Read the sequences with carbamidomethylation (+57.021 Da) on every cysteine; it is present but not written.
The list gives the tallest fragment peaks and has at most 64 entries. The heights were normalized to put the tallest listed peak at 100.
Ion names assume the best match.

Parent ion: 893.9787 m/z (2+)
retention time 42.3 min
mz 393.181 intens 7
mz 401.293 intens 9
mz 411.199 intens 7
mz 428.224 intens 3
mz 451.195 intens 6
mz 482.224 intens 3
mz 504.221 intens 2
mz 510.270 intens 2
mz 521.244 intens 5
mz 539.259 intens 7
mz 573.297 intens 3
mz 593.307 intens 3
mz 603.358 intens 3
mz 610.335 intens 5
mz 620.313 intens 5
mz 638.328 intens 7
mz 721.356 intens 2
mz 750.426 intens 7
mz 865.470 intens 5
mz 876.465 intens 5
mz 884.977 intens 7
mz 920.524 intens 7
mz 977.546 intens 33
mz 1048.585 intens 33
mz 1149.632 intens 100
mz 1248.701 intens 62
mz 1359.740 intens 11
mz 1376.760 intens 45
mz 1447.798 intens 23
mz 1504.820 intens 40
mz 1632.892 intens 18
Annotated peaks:
y3 401.29
y8 920.52
y9 977.55
y10 1048.59
y11 1149.63
y12 1248.70
y13 1376.76
y14 1447.80
y15 1504.82
y17 1632.89
y18++ 865.47
b6 411.20
b7 539.26
b8 638.33
y13-NH3 1359.74
b7-H2O 521.24
b8-H2O 620.31
a8 610.34
p-H2O++ 884.98
Candidate peptides:
1) GPGAGAQVTAGGIFSDILR | 99%
Mods: none
Elemental formula: C78H127N23O25
Mass error: +3.1 ppm
Backbone bonds with an ion: 11 of 18

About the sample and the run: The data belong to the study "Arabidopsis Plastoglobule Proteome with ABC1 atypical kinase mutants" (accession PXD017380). Species sampled: Arabidopsis thaliana. Conditions of this sample: strain: Col-0; time: 2.5 weeks growth; medium: soil, 16 hour photoperiod. Proteolytic enzyme: trypsin. Mass spectrometer: Q Exactive.